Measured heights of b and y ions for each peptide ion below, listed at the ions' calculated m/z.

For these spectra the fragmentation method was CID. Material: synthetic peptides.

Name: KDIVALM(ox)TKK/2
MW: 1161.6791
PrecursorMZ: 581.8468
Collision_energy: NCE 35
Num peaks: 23
244.129 26 b2+
264.163 6 b5++
275.208 5 y2+
354.210 7 y6++
357.213 16 b3+
376.255 12 y3+
394.223 8 b7++
403.744 2 y7++
456.282 23 b4+
460.286 9 y8++
508.794 11 b9++
517.799 100 y9++
523.291 24 y4+
527.319 22 b5+
636.375 31 y5+
640.403 14 b6+
707.412 62 y6+
787.438 10 b7+
806.480 54 y7+
888.486 12 b8+
919.565 39 y8+
1016.581 57 b9+
1034.591 71 y9+

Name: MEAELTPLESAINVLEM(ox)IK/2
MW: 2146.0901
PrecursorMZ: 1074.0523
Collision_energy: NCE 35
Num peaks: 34
332.127 1 b3+
407.232 4 y3+
461.170 3 b4+
536.275 11 y4+
567.315 3 y10++
574.254 5 b5+
649.359 11 y5+
675.302 16 b6+
688.379 4 y12++
736.905 4 y13++
748.427 3 y6+
772.355 4 b7+
787.429 7 y14++
843.971 3 y15++
862.470 18 y7+
885.439 9 b8+
908.492 5 y16++
975.554 13 y8+
1008.532 1 y18++
1014.481 12 b9+
1046.591 27 y9+
1101.513 1 b10+
1133.623 23 y10+
1172.550 3 b11+
1262.666 9 y11+
1285.634 8 b12+
1375.750 3 y12+
1472.803 100 y13+
1498.746 8 b14+
1573.851 21 y14+
1611.830 3 b15+
1686.935 2 y15+
1740.872 2 b16+
1887.908 1 b17+

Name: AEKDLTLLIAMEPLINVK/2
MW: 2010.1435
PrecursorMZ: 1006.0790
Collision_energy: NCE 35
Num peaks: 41
329.182 1 b3+
360.224 12 y3+
444.209 6 b4+
473.308 5 y4+
499.300 1 b9++
507.786 1 y9++
557.293 10 b5+
564.328 1 y10++
586.392 2 y5+
600.339 1 b11++
658.341 10 b6+
677.412 1 y12++
683.445 61 y6+
713.387 1 b13++
727.936 2 y13++
769.929 4 b14++
771.425 30 b7+
784.478 3 y14++
812.488 41 y7+
826.471 1 b15++
884.509 55 b8+
933.026 6 b17++
943.528 78 y8+
970.560 8 y17++
997.593 100 b9+
1014.565 90 y9+
1068.630 54 b10+
1127.649 89 y10+
1199.670 36 b11+
1240.733 57 y11+
1328.713 42 b12+
1353.817 24 y12+
1425.766 2 b13+
1454.865 18 y13+
1538.850 6 b14+
1567.949 5 y14+
1651.934 17 b15+
1682.976 6 y15+
1765.977 4 b16+
1811.071 1 y16+
1865.045 3 b17+